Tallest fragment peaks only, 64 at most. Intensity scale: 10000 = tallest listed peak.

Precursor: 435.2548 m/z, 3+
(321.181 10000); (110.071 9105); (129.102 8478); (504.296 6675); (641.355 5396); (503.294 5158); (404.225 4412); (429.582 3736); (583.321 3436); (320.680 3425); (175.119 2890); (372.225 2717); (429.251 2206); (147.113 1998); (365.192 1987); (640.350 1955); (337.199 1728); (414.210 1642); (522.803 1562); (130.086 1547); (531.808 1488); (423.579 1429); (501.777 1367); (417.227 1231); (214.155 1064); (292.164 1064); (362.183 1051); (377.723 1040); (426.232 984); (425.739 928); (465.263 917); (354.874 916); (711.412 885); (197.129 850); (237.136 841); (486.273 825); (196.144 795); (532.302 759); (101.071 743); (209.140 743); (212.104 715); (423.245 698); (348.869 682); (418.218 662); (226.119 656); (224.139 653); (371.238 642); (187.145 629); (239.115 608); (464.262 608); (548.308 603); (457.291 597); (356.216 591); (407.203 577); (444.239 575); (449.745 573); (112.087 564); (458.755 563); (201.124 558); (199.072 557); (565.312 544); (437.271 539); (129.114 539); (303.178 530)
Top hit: QLHTIKPNPGAK
Conf.: confident, 99%
Monoisotopic mass: 1302.7408 Da | Precursor mass error: +1.3 ppm | Share of listed intensity explained: 40% | Backbone bonds with an ion: 6 of 11 | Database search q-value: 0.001 | From protein: Large ribosomal subunit protein uL15 (rplO, B2UQM8) | Protein positions: 3-14 | Taxon: Akkermansia muciniphila | Observed mass: 1302.743 Da | Termini: one end was not made by the enzyme
Ion assignments:
101.07,a1
110.07,imm. H
129.10,y1-H2O
130.09,y1-NH3
147.11,y1
201.12,y2-NH3
214.16,a2
224.14,b2-H2O
226.12,internal PGA
292.16,y6²⁺
354.87,y10³⁺
356.22,y7²⁺
362.18,b3-NH3
372.23,y4
429.25,precursor-H2O³⁺
429.58,precursor-NH3³⁺
486.27,y5
522.80,y10-H2O²⁺
531.81,y10²⁺
583.32,y6
711.41,y7

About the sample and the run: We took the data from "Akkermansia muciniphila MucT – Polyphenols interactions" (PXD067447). Sample organism: Akkermansia muciniphila ATCC BAA-835. Sample details: strain: MucT (ATCC BAA-835); material: cells; medium: basal medium; treatment: vehicle control; time: 21 h. The digest was prepared with trypsin. Recorded with HCD fragmentation (instrument: Orbitrap Exploris 480).